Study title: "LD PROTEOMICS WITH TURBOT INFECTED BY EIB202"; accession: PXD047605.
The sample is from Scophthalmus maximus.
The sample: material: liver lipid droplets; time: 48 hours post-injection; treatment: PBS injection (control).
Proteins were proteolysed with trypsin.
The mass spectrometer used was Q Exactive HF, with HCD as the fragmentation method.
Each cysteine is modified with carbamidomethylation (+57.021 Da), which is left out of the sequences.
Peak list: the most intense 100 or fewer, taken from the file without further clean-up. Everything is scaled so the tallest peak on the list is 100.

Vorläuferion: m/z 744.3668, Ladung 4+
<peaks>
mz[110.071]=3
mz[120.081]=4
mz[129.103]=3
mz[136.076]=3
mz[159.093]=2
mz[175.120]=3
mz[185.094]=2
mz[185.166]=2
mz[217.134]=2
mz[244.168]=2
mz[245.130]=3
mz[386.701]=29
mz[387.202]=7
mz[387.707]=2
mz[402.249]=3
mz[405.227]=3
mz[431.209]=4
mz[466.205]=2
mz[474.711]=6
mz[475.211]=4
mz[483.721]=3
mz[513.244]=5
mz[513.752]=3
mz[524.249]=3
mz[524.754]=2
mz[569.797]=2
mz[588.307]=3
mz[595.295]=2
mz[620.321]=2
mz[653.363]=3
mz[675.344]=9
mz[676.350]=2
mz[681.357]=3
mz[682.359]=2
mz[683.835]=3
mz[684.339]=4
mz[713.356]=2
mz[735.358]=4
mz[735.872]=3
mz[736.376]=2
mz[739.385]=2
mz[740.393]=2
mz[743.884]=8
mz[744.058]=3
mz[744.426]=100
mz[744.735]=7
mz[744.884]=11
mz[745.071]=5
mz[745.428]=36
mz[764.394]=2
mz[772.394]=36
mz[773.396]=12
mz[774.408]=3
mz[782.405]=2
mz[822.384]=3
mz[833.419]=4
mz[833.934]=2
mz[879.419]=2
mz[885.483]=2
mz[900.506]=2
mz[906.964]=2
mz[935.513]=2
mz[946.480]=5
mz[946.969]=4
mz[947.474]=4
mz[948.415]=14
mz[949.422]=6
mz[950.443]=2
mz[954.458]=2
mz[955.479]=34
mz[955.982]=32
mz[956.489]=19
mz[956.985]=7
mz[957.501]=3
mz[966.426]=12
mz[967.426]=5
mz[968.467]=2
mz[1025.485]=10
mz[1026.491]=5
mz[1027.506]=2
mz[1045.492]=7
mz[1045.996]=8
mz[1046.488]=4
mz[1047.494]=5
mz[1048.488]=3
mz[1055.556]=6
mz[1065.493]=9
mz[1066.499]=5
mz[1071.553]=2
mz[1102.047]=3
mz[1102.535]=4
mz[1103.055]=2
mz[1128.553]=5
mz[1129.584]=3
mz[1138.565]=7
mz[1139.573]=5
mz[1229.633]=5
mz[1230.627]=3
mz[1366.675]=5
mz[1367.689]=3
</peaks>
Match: GPHLSQSDGSVPFWIHTGN[+0.9840]AIPSADQVR, confident, 98%
Mods: deamidation on N19; Chemical formula: C131H196N38O42; Calculated monoisotopic mass: 2973.4369 Da; Mass error: +0.4 ppm; Explained intensity: 58%; Stretches of unproven order: G1-L4, S5-Q6, S7-D8, G9-S10, N19-A20, A24-D25, Q26-V27
Labelled peaks: immonium H (110.071), immonium F (120.081), immonium W (159.093), y1 (175.120), int(PS) (185.094), int(PF-CO) (217.134), int(PF) (245.130), y7++ (386.701), y7++ isotope (387.202), y7++ 2nd isotope (387.707), y3 (402.249), b4 (405.227), int(PFW) (431.209), b10-H2O++ (474.711), b10-H2O++ isotope (475.211), b10++ (483.721), b11-H2O++ (524.249), b11-H2O++ isotope (524.754), y5 (588.307), b6 (620.321), y6 (675.344), y6 isotope (676.350), int(PFWIH) (681.357), int(PFWIH) isotope (682.359), y13++ (683.835), y13++ isotope (684.339), y14++ (740.393), y7 (772.394), y7 isotope (773.396), int(PFWIHT) (782.405), b8 (822.384), y15++ (833.419), y8 (885.483), y16++ (906.964), y17-H2O++ (946.480), y17-NH3++ (946.969), y17-NH3++ isotope (947.474), b10-H2O (948.415), b10-H2O isotope (949.422), y17++ (955.479), y17++ isotope (955.982), y17++ 2nd isotope (956.489), y17++ 3rd isotope (956.985), b10 (966.426), b10 isotope (967.426), b20++ (1045.492), b20++ isotope (1045.996), b11-H2O (1047.494), b11-H2O isotope (1048.488), b11 (1065.493), b11 isotope (1066.499), y10 (1071.553), b21++ (1102.047), y11 (1128.553), y12 (1229.633), y12 isotope (1230.627), y13 (1366.675), y13 isotope (1367.689)